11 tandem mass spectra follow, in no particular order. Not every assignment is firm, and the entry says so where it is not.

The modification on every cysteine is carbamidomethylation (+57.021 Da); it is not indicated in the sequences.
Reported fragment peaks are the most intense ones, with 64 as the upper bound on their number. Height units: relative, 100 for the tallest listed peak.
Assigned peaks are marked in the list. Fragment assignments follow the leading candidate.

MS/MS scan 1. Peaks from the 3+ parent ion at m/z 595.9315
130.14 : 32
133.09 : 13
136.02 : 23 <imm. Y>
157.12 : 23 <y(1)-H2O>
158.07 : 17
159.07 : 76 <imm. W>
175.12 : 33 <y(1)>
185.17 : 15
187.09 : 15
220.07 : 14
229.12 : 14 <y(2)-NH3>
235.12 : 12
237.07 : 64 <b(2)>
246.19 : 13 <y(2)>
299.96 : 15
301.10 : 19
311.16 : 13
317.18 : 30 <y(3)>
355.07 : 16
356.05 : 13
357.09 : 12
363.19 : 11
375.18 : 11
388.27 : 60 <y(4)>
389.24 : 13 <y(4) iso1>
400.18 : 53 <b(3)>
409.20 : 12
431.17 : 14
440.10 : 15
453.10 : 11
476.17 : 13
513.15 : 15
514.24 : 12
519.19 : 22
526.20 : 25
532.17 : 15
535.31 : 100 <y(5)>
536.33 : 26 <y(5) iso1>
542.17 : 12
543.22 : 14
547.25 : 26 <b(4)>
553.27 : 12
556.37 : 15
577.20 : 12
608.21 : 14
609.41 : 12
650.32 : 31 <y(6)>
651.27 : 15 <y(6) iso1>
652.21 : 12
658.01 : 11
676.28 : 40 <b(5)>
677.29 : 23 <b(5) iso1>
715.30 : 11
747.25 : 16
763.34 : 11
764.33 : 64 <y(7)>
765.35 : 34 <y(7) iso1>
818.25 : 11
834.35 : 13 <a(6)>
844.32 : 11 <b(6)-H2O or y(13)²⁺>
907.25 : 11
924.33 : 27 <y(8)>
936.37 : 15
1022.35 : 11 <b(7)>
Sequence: VHYFEWCNDFAAAR [almost certain]
PTMs: only the fixed ones
Error: -0.1 ppm
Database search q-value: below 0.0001
Protein: Glycosyl transferase, family 2 (Tery_3371, Q10Z51)

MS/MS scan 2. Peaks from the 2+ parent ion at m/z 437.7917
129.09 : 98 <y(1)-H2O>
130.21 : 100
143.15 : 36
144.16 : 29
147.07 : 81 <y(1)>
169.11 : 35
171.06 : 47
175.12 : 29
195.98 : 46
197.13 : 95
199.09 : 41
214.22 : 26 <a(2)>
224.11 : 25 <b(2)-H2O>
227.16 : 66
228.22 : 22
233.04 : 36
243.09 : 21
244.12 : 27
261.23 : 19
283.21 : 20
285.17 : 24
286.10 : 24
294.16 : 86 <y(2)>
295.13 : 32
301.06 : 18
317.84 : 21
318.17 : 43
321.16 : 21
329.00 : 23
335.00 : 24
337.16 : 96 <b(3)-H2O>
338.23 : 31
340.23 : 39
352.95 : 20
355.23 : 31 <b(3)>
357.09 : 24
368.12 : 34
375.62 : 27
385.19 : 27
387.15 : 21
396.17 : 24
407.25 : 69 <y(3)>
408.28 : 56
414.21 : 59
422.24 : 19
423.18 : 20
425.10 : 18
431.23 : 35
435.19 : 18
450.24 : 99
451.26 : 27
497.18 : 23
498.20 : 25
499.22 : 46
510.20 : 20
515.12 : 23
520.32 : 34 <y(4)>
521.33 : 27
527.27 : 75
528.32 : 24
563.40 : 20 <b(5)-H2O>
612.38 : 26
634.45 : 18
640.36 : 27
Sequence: QLLILFK [almost certain]
PTMs: none
Error: +0.1 ppm
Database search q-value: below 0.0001
Protein: UDP-glucuronate decarboxylase (Tery_2478, Q111Y7)

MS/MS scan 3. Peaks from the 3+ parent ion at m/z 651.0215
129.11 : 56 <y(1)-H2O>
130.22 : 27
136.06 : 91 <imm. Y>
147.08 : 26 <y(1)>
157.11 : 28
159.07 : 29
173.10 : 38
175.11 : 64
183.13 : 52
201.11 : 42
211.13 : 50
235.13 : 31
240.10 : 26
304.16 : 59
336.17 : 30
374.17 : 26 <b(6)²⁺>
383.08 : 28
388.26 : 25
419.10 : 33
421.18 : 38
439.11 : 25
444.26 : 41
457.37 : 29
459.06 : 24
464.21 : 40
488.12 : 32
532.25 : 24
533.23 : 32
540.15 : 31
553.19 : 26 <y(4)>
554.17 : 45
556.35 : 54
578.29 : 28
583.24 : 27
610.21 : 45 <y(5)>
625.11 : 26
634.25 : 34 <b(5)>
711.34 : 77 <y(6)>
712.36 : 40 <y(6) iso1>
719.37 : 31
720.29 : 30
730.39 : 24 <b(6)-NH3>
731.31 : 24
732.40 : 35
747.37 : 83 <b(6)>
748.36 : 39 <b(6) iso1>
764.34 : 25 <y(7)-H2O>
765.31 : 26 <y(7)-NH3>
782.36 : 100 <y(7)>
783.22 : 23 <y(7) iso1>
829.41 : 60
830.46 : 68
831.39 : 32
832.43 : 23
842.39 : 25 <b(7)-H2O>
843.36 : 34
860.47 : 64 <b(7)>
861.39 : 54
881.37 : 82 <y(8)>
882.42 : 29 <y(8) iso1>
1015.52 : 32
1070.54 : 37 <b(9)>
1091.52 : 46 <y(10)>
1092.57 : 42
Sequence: KTFEQLIPIVATGDQYK [almost certain]
PTMs: none
Error: -1.8 ppm
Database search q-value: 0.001
Protein: Phosphate ABC transporter permease (Tery_3744, Q10Y77)

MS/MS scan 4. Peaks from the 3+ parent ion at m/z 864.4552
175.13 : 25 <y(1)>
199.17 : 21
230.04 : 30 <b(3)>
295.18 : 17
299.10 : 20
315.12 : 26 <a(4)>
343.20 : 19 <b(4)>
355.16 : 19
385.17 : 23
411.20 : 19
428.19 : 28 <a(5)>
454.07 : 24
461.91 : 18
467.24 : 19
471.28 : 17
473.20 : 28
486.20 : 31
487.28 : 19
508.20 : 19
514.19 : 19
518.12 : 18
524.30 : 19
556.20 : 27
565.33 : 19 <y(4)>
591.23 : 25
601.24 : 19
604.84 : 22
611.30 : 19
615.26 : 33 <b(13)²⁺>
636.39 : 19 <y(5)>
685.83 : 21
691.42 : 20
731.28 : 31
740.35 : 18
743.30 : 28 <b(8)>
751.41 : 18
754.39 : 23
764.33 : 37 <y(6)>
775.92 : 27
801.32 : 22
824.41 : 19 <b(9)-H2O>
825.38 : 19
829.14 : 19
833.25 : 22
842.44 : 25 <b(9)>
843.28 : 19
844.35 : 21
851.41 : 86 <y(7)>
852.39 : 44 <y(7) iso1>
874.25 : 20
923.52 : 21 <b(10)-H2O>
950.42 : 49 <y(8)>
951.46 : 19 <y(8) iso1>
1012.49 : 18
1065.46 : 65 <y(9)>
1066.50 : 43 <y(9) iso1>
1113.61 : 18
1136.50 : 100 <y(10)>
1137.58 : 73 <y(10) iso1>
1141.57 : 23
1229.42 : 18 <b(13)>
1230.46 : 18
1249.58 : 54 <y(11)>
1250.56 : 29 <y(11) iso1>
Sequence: TGALLEASVVCGAILADVSQANLYR [almost certain]
PTMs: only the fixed ones
Error: +0.5 ppm
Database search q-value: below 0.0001
Protein: dimethylallyltranstransferase (Tery_4173, Q10X45)

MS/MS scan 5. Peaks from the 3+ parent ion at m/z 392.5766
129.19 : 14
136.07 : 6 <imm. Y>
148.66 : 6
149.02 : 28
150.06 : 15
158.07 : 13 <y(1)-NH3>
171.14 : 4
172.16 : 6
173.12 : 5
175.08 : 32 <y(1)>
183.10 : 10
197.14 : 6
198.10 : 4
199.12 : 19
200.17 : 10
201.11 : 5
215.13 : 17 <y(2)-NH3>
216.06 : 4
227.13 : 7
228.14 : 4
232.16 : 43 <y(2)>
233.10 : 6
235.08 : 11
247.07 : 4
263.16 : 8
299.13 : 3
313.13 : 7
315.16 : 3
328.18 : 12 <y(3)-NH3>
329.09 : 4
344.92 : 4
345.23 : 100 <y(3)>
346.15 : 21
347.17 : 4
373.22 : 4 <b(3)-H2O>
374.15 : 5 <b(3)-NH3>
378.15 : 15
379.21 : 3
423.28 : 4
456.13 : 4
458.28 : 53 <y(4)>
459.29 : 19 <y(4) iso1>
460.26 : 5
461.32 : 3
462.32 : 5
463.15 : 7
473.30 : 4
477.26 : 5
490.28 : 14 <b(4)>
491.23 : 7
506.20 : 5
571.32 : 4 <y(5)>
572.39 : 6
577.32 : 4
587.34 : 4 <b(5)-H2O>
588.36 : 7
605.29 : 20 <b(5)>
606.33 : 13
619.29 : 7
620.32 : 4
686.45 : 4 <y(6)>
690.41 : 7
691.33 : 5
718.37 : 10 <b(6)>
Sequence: KVYVDILLGR [almost certain]
PTMs: none
Error: +0.5 ppm
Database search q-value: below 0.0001
Protein: Phosphate-binding protein (Tery_3534, Q10YQ2)

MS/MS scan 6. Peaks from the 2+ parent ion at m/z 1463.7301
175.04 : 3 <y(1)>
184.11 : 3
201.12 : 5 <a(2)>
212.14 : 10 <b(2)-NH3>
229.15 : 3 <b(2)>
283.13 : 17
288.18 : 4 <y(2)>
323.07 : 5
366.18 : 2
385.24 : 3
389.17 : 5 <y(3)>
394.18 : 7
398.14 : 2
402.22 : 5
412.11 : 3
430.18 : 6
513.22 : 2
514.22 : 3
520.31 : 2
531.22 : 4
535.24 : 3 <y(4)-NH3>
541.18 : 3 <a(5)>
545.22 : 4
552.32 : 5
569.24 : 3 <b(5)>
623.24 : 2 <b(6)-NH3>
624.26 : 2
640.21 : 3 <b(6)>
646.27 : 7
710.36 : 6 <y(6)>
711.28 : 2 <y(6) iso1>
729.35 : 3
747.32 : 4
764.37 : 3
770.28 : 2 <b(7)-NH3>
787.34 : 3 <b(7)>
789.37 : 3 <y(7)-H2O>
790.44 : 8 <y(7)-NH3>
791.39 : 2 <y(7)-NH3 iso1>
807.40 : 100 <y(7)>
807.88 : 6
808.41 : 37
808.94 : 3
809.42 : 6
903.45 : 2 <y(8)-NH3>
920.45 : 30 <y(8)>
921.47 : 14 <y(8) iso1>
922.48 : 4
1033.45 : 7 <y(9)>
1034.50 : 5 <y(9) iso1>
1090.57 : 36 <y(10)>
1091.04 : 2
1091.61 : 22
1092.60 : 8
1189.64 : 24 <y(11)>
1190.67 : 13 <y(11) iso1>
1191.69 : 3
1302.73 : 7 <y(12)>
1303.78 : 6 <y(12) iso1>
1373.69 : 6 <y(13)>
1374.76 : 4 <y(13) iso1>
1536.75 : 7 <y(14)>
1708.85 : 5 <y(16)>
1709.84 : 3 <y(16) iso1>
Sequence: DIEPNAFTDTNGDYAIVGLLPGTYTLR [almost certain]
PTMs: none
Error: +2.1 ppm
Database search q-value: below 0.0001
Protein: Cna B-type (Tery_3498, Q10YT6)

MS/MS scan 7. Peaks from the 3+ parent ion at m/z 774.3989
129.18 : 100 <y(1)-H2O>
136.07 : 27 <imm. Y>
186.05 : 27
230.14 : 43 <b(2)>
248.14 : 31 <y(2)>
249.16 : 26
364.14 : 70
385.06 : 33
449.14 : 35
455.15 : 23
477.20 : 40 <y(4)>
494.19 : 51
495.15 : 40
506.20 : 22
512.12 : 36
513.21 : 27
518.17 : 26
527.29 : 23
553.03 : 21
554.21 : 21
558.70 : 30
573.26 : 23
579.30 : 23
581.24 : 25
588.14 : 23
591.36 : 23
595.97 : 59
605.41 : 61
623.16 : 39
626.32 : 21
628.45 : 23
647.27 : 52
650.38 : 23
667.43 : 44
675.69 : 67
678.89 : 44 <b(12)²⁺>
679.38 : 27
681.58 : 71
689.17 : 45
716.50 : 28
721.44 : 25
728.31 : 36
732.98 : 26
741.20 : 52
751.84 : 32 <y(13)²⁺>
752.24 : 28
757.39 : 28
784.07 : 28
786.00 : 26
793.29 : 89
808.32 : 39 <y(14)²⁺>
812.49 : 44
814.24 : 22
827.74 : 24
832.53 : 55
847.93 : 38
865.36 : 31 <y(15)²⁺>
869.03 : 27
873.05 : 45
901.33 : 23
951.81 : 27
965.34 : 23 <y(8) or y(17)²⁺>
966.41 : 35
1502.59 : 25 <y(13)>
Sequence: TKYEAIIGLETHCQLSTQTK [highly likely]
PTMs: only the fixed ones
Error: +0.7 ppm
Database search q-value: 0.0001
Protein: Aspartyl/glutamyl-tRNA(Asn/Gln) amidotransferase subunit B (gatB, Q10XY9)

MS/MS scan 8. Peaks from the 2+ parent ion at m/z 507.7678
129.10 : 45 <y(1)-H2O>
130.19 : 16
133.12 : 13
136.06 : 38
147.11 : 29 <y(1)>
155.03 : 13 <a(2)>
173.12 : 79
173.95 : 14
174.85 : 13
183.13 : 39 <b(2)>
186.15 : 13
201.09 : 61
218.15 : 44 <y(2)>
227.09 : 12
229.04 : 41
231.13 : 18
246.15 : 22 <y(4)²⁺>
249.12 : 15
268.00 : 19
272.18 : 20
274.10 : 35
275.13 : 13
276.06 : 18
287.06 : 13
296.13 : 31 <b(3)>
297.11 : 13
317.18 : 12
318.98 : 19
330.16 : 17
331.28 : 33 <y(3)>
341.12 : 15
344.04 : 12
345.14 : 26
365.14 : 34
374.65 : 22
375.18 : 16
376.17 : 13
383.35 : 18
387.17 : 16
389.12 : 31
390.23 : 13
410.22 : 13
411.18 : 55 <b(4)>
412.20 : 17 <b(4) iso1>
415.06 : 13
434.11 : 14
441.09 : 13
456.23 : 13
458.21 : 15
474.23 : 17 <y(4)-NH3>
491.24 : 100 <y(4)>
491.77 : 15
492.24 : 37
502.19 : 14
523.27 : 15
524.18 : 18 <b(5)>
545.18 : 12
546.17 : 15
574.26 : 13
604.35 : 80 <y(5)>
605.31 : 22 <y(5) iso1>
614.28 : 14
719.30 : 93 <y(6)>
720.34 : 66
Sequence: (pyro)-QALDICLAK [almost certain]
PTMs: cyclisation to pyroglutamate on the N-terminus
Error: -0.5 ppm
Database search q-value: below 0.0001
Protein: 6-phosphogluconolactonase (pgl, Q118T7)

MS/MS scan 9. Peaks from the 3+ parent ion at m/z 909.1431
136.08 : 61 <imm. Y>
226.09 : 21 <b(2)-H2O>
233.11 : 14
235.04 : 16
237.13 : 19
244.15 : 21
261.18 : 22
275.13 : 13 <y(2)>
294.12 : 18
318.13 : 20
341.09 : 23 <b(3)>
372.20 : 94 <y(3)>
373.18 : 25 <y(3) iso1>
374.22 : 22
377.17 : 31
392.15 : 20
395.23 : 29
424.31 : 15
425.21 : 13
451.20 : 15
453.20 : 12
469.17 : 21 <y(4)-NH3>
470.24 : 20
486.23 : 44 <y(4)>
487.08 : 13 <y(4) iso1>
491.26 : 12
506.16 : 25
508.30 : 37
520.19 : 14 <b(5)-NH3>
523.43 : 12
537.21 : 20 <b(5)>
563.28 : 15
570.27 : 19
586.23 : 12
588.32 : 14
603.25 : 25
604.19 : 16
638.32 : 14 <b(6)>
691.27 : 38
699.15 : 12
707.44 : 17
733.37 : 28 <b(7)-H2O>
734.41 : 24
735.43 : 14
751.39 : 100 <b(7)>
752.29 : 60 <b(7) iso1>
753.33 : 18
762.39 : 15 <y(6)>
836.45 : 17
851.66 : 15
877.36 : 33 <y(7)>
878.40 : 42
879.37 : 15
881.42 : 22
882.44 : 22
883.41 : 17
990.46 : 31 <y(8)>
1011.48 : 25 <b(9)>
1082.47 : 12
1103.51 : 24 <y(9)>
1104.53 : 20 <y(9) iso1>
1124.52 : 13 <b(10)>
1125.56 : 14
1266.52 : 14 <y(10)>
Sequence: QDPPVTIPYLYATYLLDYINPQK [almost certain]
PTMs: none
Error: +0.9 ppm
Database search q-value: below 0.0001
Protein: Glutathione synthetase (gshB, Q10X16)

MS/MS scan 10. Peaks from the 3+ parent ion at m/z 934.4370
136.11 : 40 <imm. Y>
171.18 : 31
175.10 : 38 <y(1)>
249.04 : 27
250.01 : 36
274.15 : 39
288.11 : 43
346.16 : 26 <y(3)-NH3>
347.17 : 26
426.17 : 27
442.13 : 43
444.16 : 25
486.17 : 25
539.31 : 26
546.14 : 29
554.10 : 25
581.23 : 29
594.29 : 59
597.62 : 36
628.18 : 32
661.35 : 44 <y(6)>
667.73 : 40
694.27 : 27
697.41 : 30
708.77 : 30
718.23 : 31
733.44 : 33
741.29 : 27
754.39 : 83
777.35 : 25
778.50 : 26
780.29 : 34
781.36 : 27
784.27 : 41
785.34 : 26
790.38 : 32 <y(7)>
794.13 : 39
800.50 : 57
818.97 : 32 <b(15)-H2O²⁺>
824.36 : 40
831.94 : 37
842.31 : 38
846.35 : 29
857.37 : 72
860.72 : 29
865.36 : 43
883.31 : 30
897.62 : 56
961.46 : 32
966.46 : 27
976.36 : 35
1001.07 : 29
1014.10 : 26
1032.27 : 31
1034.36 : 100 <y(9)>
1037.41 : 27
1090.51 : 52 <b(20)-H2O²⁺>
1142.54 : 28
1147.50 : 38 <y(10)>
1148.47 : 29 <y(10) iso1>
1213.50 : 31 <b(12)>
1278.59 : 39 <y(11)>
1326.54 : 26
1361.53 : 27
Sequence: ALGQDVTQEITGM(ox)YMIDEEGQITSR [more likely than not] or ALGQDVTQEITGMYM(ox)IDEEGQITSR [less likely]
Protein: Photosystem II reaction center Psb28 protein (psb28, Q112E8)

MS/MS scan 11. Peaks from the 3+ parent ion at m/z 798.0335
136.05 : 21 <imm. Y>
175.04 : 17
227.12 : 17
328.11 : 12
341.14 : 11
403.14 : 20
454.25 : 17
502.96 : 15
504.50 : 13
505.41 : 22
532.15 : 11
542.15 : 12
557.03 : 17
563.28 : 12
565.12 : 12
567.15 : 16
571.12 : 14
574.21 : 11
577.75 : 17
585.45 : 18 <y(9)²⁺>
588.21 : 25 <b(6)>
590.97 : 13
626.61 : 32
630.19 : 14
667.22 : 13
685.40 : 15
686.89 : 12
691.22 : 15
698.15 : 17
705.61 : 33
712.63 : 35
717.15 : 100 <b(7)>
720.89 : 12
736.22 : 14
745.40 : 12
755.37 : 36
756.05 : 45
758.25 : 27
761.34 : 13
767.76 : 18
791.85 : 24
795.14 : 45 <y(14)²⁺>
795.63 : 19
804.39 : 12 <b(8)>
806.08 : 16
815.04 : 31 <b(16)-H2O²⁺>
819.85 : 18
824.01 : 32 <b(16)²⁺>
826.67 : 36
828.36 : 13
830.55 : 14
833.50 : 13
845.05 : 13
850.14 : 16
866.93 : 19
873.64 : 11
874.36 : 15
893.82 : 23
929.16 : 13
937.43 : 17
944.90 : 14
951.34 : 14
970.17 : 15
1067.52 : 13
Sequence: GTATAWESGGFTGEYMNRTLDK [about even]

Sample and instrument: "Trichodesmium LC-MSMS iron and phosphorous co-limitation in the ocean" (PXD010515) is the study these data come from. The sample material stems from Trichodesmium erythraeum IMS101. Experimental condition: strain: IMS101. The digesting enzyme was trypsin. Mass spectrometer: Orbitrap Fusion. The fragment scans are low resolution (about ±0.5 m/z).